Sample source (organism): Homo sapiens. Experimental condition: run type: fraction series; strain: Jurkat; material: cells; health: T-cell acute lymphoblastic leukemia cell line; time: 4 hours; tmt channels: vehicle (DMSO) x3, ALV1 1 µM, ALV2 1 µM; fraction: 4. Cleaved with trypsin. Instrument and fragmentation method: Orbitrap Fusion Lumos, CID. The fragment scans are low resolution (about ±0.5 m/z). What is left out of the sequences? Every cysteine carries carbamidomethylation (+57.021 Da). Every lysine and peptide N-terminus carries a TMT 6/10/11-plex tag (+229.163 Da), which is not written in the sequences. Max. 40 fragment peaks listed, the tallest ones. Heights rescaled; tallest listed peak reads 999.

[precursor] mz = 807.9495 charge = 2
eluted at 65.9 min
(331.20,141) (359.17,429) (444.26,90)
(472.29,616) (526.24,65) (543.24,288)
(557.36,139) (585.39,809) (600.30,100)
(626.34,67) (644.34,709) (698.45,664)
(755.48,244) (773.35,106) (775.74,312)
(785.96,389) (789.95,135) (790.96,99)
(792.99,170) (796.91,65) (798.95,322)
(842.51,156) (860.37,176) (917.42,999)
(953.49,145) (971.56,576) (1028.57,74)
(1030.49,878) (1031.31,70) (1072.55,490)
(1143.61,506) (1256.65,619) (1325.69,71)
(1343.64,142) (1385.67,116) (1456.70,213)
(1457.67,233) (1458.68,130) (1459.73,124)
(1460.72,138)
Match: ELILGSETPSSPR - 99%
Mods: only the fixed ones
Formula: C67[13C]4H120N17[15N]O24
Monoisotopic mass: 1613.8827 Da
Mass error: +1.1 ppm
Protein match: Adrenocortical dysplasia protein homolog (ACD, Q96AP0)
Residues: 15-27
Observed mass: 1613.884 Da
Annotated peaks: a1 331.20 | y3 or b1 359.17 | a2 444.26 | b2 472.29 | y5-NH3 526.24 | y5 543.24 | a3 557.36 | b3 585.39 | y6-H2O 626.34 | y6 644.34 | b4 698.45 | b5 755.48 | y7 773.35 | precursor-H2O++ 798.95 | b6 842.51 | y8 860.37 | y9 917.42 | b7-H2O 953.49 | b7 971.56 | y10 1030.49 | y10 13C 1031.31 | b8 1072.55 | y11 1143.61 | y12 1256.65 | b11-H2O 1325.69 | b11 1343.64